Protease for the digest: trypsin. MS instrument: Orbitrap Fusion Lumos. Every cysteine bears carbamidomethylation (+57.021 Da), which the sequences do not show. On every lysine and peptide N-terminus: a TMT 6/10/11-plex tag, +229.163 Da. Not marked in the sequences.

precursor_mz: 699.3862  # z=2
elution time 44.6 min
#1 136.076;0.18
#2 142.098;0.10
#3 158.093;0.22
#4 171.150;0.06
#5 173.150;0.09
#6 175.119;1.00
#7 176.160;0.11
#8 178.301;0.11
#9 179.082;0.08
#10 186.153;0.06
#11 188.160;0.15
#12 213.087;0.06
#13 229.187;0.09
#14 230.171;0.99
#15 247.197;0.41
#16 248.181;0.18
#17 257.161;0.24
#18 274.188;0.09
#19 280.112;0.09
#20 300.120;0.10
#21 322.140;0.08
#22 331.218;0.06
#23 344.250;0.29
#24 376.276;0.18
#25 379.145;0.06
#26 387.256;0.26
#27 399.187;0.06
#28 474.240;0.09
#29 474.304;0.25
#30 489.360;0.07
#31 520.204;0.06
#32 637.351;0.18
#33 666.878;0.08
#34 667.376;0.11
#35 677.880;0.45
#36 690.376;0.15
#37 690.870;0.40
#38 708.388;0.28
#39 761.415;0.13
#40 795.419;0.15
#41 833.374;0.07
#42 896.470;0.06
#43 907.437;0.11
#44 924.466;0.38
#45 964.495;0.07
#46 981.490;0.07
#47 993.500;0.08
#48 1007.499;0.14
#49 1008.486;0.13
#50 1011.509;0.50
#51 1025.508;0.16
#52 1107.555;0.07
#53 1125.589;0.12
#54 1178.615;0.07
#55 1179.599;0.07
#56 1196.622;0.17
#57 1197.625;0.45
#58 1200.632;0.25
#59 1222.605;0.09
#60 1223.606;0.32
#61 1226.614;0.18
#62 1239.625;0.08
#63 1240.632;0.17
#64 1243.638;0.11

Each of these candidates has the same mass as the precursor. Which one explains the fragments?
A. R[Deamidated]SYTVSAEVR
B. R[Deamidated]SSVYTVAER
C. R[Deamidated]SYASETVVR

C, namely R[Deamidated]SYASETVVR.

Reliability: fairly high
Peak assignments:
ion	m/z
imm Y	136.08
y1-NH3	158.09
y1	175.12
cleaved tag	230.17
y2-NH3	257.16
y2	274.19
internal SYA	322.14
b1	387.26
y4	474.30
b3	637.35
y6	690.38
prec-NH3++	690.87
b4	708.39
y7	761.42
b5	795.42
a6	896.47
b6-NH3	907.44
b6	924.47
y9-H2O	993.50
b7-H2O	1007.50
b7-NH3	1008.49
y9	1011.51
b7	1025.51
b8-NH3	1107.56